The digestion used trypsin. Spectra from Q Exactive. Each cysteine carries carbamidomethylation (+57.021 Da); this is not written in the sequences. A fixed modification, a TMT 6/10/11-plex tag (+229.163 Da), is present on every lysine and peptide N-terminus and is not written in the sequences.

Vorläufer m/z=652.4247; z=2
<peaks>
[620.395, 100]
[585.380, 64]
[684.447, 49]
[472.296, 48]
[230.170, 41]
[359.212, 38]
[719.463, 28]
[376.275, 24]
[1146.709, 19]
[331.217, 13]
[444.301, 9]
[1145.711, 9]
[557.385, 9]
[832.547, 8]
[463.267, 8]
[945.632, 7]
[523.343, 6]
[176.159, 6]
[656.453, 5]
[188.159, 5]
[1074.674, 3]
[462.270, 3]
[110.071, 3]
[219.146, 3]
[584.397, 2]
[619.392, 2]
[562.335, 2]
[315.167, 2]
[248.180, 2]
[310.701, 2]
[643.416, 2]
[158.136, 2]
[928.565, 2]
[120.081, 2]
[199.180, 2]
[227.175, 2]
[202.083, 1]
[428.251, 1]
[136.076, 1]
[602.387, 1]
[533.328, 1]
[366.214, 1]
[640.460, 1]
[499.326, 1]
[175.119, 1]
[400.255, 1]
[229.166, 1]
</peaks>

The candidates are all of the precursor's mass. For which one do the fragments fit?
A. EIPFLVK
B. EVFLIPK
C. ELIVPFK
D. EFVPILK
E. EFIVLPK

C fits best. Ion types: b and y; matched: 6 for A, 4 for B, 11 for C, 4 for D and 4 for E.

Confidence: 99%
Fragment ions:
mz,ion
376.275,y1 +K
523.343,y2 +F
620.395,y3 +P
719.463,y4 +V
832.547,y5 +I
945.632,y6 +L
359.212,b1 +E
472.296,b2 +L
585.380,b3 +I
684.447,b4 +V
928.565,b6 +PF
602.387,y3-H2O
331.217,a1
444.301,a2
557.385,a3
656.453,a4
643.416,precursor-H2O 2+
199.180,internal LI-CO
227.175,internal LI
120.081,imm. F
230.170,tag ion